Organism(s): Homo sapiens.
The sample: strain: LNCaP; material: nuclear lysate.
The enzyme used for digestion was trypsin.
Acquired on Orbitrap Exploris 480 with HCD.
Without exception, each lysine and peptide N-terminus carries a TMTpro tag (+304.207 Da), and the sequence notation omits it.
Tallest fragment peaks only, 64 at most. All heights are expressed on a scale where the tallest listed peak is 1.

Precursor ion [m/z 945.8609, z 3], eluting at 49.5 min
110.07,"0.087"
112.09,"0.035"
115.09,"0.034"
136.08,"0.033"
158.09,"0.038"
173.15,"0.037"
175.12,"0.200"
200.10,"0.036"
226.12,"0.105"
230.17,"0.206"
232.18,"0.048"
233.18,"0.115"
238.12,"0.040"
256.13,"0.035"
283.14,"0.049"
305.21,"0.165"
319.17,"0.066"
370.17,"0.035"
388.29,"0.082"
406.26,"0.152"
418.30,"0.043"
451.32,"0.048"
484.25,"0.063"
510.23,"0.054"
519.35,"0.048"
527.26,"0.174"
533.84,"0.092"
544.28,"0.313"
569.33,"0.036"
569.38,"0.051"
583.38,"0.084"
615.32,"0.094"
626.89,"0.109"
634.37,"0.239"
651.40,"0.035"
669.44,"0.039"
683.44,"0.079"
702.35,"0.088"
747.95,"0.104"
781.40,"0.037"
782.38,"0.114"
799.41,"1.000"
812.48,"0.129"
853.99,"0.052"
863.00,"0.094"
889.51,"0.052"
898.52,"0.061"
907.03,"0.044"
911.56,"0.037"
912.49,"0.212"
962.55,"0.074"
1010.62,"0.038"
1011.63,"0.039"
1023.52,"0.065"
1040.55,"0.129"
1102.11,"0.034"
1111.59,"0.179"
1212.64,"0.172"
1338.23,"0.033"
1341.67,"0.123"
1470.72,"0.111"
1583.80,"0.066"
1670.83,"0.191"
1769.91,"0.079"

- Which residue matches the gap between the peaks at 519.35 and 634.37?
  The observed gap, 115.02, agrees with the residue mass of aspartate (D), 115.03.

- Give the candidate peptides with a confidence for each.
  TLDKVSLEETAQLPSAPQGSR (firm, 99%)

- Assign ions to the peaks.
  immonium R-NH3 112.09
y1-NH3 158.09
y1 175.12
int. AQ 200.10
int. PQ 226.12
int. PSA-H2O 238.12
int. PSA 256.13
int. PQG 283.14
intact tag 305.21
y3 319.17
int. PQGS 370.17
b1 406.26
b2 519.35
y5-NH3 527.26
b4^2+ 533.84
y5 544.28
b5^2+ 583.38
y6 615.32
b6^2+ 626.89
b3 634.37
b7^2+ 683.44
y7 702.35
b8^2+ 747.95
y8-H2O 781.40
y8-NH3 782.38
y8 799.41
b9^2+ 812.48
b10-H2O^2+ 853.99
b10^2+ 863.00
b11-H2O^2+ 889.51
b11^2+ 898.52
y9 912.49
b12^2+ 962.55
y10-NH3 1023.52
y10 1040.55
y11 1111.59
y12 1212.64
y13 1341.67
y14 1470.72
y15 1583.80
y16 1670.83
y17 1769.91

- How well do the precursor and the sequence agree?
  The calculated value is m/z 945.8618, and the resulting error is -0.9 ppm.

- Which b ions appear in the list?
  b1, b2, b3, b4, b5, b6, b7, b8, b9, b10, b11 and b12.